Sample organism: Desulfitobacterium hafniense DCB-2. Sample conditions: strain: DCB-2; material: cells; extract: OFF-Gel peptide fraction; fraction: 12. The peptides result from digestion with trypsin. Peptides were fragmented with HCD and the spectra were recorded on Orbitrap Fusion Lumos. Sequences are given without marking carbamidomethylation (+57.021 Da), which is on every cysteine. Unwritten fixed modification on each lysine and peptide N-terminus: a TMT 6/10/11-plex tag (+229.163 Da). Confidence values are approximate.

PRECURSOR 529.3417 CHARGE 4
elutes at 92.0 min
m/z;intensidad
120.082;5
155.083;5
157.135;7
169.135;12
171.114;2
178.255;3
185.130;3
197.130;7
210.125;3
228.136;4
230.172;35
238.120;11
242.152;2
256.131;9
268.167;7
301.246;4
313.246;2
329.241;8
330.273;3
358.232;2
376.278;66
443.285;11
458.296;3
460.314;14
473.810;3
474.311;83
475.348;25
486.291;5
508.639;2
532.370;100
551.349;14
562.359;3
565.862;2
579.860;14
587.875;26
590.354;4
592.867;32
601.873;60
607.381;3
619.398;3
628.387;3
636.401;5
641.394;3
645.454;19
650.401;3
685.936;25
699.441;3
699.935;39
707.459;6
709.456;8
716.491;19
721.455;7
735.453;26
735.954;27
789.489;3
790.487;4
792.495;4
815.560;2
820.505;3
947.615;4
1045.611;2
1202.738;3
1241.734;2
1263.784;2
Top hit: VNFKPGTPVALGVK
Estimated probability: 0.99
Mods: only the fixed ones | Elemental formula: C91[13C]12H171N20[15N]3O23 | Calculated monoisotopic mass: 2113.3232 Da | Precursor mass error: +6.9 ppm | Share of listed intensity explained: 80% | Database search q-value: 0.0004 | Source protein: Molybdopterin molybdenumtransferase (Dhaf_4098, B8FTL5) | Position in protein: 273-286 | Protein's organism: Desulfitobacterium hafniense | Measured neutral mass: 2113.338 Da | Order not shown by the fragments: P5-G6
Annotated peaks:
120.082: F immonium
155.083: int PG
157.135: int AL-CO
169.135: int PV-CO
171.114: int VA
185.130: int AL
197.130: int PV
230.172: cleaved tag
238.120: int PGT-H2O
242.152: int ALG
256.131: int PGT
268.167: int PVA
301.246: a1
329.241: b1
376.278: y1
443.285: b2
474.311: b4 2+
475.348: y2
532.370: y3
551.349: b6 2+
562.359: a3
590.354: b3
592.867: b7-H2O 2+
601.873: b7 2+
641.394: b8-H2O 2+
645.454: y4
650.401: b8 2+
699.935: b9 2+
716.491: y5
735.453: b10 2+
735.954: b10 2+ 13C
815.560: y6
820.505: b12 2+
947.615: b4
1202.738: b7